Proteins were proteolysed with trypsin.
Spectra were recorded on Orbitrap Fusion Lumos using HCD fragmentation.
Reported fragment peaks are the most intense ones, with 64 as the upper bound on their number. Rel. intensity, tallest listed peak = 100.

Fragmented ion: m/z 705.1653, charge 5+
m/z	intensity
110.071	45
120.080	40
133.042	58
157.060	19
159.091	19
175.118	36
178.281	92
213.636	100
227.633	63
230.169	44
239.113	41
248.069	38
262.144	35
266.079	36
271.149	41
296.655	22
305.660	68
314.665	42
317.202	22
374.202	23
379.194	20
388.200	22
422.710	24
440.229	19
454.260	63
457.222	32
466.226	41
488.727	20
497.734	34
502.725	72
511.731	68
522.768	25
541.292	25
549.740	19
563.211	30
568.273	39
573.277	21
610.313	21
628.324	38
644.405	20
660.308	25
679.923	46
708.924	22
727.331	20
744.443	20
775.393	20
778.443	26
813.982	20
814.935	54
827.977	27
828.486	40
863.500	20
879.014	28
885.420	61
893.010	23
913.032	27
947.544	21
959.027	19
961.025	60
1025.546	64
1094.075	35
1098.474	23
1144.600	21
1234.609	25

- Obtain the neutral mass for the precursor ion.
  Computed: 3520.790 Da. Method: (m/z − 1.00728) × 5.

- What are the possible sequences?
  [+229.1629]-SHSSFSC[+57.0215]LVTHEGSTVEK[+229.1629]K[+229.1629]VAPAEC[+57.0215]S
Certainty: 99%

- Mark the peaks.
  {"y2 +C[+57.0215]S": 266.079, "y5 +PAE": 563.211, "y14++": 961.025, "y15++ +E": 1025.546, "y16++ +H": 1094.075, "y17++ +T": 1144.600, "b1 +[+229.1629]-S": 317.202, "b2 +H": 454.260, "b2++": 227.633, "b3 +S": 541.292, "b3++": 271.149, "b4 +S": 628.324, "b4++": 314.665, "b5 +F": 775.393, "b5++": 388.200, "b7++ +SC[+57.0215]": 511.731, "b8++ +L": 568.273, "b9 +V": 1234.609, "y2-H2O": 248.069, "b3-H2O++": 262.144, "b4-H2O": 610.313, "b4-H2O++": 305.660, "b5-H2O++": 379.194, "b6-H2O++": 422.710, "b7-H2O++": 502.725, "TH internal": 239.113, "H immonium": 110.071, "F immonium": 120.080, "C(cam) immonium": 133.042, "whole tag": 230.169}

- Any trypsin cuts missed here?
  Yes; the enzyme missed 2, after K18 and K19.

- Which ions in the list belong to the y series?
  y2, y5, y14, y15, y16 and y17.

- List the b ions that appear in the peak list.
  b1, b2, b3, b4, b5, b7, b8 and b9.